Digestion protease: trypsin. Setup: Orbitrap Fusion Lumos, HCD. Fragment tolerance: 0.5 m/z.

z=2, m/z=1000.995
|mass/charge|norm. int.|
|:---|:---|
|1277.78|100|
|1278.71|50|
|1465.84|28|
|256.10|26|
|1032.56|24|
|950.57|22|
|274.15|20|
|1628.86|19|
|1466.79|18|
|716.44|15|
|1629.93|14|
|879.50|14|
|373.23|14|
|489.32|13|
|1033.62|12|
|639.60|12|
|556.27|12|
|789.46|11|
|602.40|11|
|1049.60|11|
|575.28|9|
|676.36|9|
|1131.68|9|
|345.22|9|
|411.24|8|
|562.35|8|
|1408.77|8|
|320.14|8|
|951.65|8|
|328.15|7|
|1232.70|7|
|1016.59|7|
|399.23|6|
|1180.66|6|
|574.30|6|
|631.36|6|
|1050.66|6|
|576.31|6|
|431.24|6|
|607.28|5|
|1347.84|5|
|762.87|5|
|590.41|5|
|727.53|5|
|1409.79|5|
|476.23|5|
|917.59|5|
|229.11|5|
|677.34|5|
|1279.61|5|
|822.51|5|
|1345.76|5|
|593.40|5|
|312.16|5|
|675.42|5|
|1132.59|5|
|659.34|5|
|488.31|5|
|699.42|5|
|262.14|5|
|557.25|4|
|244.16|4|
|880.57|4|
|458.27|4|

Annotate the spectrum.
262.14,y2
489.32,y5
602.40,y6
716.44,y7
879.50,y8
950.57,y9
1049.60,y10
1180.66,y11
1277.78,y12
639.60,y12²⁺
1408.77,y13
1465.84,y14
1628.86,y15
274.15,b3
373.23,b4
593.40,b6
244.16,y2-H2O
699.42,y7-NH3
1032.56,y10-NH3
256.10,b3-H2O
575.28,b6-H2O
345.22,a4
880.57,y8 M+1
951.65,y9 M+1
1033.62,y10-NH3 M+1
1050.66,y10 M+1
1278.71,y12 M+1
1409.79,y13 M+1
1466.79,y14 M+1
1629.93,y15 M+1

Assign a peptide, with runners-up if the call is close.
SSVVYGMPMVAYNIGAVDK, 0.99

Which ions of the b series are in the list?
b3, b4 and b6.

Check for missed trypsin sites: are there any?
No missed sites.

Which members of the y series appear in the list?
y2, y5, y6, y7, y8, y9, y10, y11, y12, y13, y14 and y15.